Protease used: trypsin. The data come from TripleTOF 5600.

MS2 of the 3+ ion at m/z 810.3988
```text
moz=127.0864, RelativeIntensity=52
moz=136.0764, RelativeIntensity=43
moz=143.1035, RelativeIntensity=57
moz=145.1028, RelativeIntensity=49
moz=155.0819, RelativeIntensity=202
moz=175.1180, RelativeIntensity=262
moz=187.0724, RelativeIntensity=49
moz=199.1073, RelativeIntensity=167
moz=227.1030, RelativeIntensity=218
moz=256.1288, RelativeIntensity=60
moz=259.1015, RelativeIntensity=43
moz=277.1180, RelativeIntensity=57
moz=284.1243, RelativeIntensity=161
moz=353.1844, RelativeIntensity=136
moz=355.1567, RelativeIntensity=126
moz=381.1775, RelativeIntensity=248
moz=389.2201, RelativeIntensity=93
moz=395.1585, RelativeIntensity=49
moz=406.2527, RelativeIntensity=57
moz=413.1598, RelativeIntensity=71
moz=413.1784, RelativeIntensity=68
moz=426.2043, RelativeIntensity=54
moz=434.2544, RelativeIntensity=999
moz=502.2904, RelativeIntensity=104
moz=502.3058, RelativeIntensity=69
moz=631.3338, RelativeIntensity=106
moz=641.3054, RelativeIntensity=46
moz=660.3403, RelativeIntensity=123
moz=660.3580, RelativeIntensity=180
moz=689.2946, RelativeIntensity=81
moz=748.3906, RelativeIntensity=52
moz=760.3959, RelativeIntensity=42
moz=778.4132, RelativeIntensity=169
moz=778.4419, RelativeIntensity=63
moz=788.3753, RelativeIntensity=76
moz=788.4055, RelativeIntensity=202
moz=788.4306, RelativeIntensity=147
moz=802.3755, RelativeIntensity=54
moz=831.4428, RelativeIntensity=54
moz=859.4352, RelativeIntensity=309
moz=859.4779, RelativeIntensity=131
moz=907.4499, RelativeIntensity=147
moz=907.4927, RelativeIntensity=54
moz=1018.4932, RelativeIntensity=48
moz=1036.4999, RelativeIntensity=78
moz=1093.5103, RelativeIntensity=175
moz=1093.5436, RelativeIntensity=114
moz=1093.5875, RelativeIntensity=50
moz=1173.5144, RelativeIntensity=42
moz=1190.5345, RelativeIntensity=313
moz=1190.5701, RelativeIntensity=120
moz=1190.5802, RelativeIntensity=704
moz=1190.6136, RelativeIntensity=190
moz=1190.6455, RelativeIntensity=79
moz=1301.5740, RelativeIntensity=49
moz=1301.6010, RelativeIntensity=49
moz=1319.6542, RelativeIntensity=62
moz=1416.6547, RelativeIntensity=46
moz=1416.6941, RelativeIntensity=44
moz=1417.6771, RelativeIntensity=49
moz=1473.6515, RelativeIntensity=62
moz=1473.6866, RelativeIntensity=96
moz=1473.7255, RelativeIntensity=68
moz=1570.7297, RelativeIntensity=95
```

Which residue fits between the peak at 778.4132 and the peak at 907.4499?
Measured gap 129.0367 versus residue mass 129.0426: a match to glutamate (E).

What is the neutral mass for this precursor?
The value is 2428.175 Da, the product of (m/z − 1.00728) and 3.

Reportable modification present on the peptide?
Yes (an iTRAQ 8-plex tag on the N-terminus).

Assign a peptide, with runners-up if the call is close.
* (itraq8)-EPEQAPGPEPGEEFEIVDR: 0.99

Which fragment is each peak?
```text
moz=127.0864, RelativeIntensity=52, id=int. PG-CO
moz=136.0764, RelativeIntensity=43, id=n/a
moz=143.1035, RelativeIntensity=57, id=n/a
moz=145.1028, RelativeIntensity=49, id=n/a
moz=155.0819, RelativeIntensity=202, id=int. PG
moz=175.1180, RelativeIntensity=262, id=y1
moz=187.0724, RelativeIntensity=49, id=int. GE
moz=199.1073, RelativeIntensity=167, id=int. PE-CO
moz=227.1030, RelativeIntensity=218, id=int. PE
moz=256.1288, RelativeIntensity=60, id=n/a
moz=259.1015, RelativeIntensity=43, id=n/a
moz=277.1180, RelativeIntensity=57, id=int. EF
moz=284.1243, RelativeIntensity=161, id=int. GPE
moz=353.1844, RelativeIntensity=136, id=n/a
moz=355.1567, RelativeIntensity=126, id=n/a
moz=381.1775, RelativeIntensity=248, id=int. PGPE
moz=389.2201, RelativeIntensity=93, id=y3
moz=395.1585, RelativeIntensity=49, id=n/a
moz=406.2527, RelativeIntensity=57, id=a1
moz=413.1598, RelativeIntensity=71, id=n/a
moz=413.1784, RelativeIntensity=68, id=n/a
moz=426.2043, RelativeIntensity=54, id=n/a
moz=434.2544, RelativeIntensity=999, id=b1
moz=502.2904, RelativeIntensity=104, id=n/a
moz=502.3058, RelativeIntensity=69, id=y4
moz=631.3338, RelativeIntensity=106, id=y5
moz=641.3054, RelativeIntensity=46, id=n/a
moz=660.3403, RelativeIntensity=123, id=n/a
moz=660.3580, RelativeIntensity=180, id=b3
moz=689.2946, RelativeIntensity=81, id=n/a
moz=748.3906, RelativeIntensity=52, id=n/a
moz=760.3959, RelativeIntensity=42, id=y6-H2O
moz=778.4132, RelativeIntensity=169, id=y6
moz=778.4419, RelativeIntensity=63, id=n/a
moz=788.3753, RelativeIntensity=76, id=n/a
moz=788.4055, RelativeIntensity=202, id=b4
moz=788.4306, RelativeIntensity=147, id=n/a
moz=802.3755, RelativeIntensity=54, id=n/a
moz=831.4428, RelativeIntensity=54, id=n/a
moz=859.4352, RelativeIntensity=309, id=b5
moz=859.4779, RelativeIntensity=131, id=n/a
moz=907.4499, RelativeIntensity=147, id=y7
moz=907.4927, RelativeIntensity=54, id=n/a
moz=1018.4932, RelativeIntensity=48, id=y8-H2O
moz=1036.4999, RelativeIntensity=78, id=y8
moz=1093.5103, RelativeIntensity=175, id=y9
moz=1093.5436, RelativeIntensity=114, id=b8-NH3
moz=1093.5875, RelativeIntensity=50, id=n/a
moz=1173.5144, RelativeIntensity=42, id=n/a
moz=1190.5345, RelativeIntensity=313, id=n/a
moz=1190.5701, RelativeIntensity=120, id=y10
moz=1190.5802, RelativeIntensity=704, id=n/a
moz=1190.6136, RelativeIntensity=190, id=n/a
moz=1190.6455, RelativeIntensity=79, id=n/a
moz=1301.5740, RelativeIntensity=49, id=n/a
moz=1301.6010, RelativeIntensity=49, id=y11-H2O
moz=1319.6542, RelativeIntensity=62, id=b10-NH3
moz=1416.6547, RelativeIntensity=46, id=y12
moz=1416.6941, RelativeIntensity=44, id=n/a
moz=1417.6771, RelativeIntensity=49, id=n/a
moz=1473.6515, RelativeIntensity=62, id=n/a
moz=1473.6866, RelativeIntensity=96, id=y13
moz=1473.7255, RelativeIntensity=68, id=n/a
moz=1570.7297, RelativeIntensity=95, id=y14
```

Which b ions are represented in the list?
b1, b3, b4 and b5.

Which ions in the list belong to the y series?
y1, y3, y4, y5, y6, y7, y8, y9, y10, y12, y13 and y14.